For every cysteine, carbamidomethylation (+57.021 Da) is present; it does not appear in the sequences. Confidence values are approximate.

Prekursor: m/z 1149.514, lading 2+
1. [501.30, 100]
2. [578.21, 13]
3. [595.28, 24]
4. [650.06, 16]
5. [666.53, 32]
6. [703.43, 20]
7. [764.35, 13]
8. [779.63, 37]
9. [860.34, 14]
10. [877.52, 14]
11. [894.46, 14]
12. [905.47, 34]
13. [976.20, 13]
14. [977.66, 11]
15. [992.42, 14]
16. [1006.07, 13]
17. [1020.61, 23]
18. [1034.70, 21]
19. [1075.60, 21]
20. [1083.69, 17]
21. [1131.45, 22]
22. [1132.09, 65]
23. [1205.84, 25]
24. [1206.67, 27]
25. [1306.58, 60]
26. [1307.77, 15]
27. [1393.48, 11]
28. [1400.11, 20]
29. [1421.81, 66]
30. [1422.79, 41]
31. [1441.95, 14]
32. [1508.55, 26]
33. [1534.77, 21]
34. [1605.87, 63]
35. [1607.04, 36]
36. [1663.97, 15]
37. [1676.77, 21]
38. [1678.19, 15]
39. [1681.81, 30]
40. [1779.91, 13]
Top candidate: S(ph)LNNLAALDTGGADDSTTPTQR - 0.99
Modified residues: phosphorylation on S1
Chemical formula: C89H149N28O41P
Calculated monoisotopic mass: 2297.0173 Da
Bond coverage: 11 of 21
Measured neutral mass: 2297.013 Da
Stretches of unproven order: S1-L5, G11-A13, P19-R22
Peak identities: 501.30 = y4; 703.43 = y6 +TT; 905.47 = y8 +DS; 1020.61 = y9 +D; 1205.84 = y12 +GGA; 1306.58 = y13 +T; 1421.81 = y14 +D; 1534.77 = y15 +L; 1605.87 = y16 +A; 1676.77 = y17 +A; 764.35 = b7; 877.52 = b8 +L; 992.42 = b9 +D; 1393.48 = b14; 1508.55 = b15 +D; 1131.45 = y11-NH3; 595.28 = b6-H3PO4; 666.53 = b7-H3PO4; 779.63 = b8-H3PO4; 860.34 = b8-NH3; 894.46 = b9-H3PO4; 1075.60 = b10-H2O; 1779.91 = b18-H2O; 1307.77 = y13 13C; 1422.79 = y14 13C; 1607.04 = y16 13C

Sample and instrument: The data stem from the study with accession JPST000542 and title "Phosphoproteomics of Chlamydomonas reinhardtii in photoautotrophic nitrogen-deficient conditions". The study asks which phosphorylation events depend on the kinase TAR1 in Chlamydomonas reinhardtii under photoautotrophic nitrogen-deficient conditions with air containing 5% CO2. Wild type, the tar1-1 mutant and a third line (C1, probably a complemented line) were sampled at 0, 0.5 and 6 h, with four replicates each, for phosphoproteomics. Protease used: trypsin. The instrument in this experiment was LTQ Orbitrap. Low-resolution MS/MS; allow 0.5 m/z on fragment masses.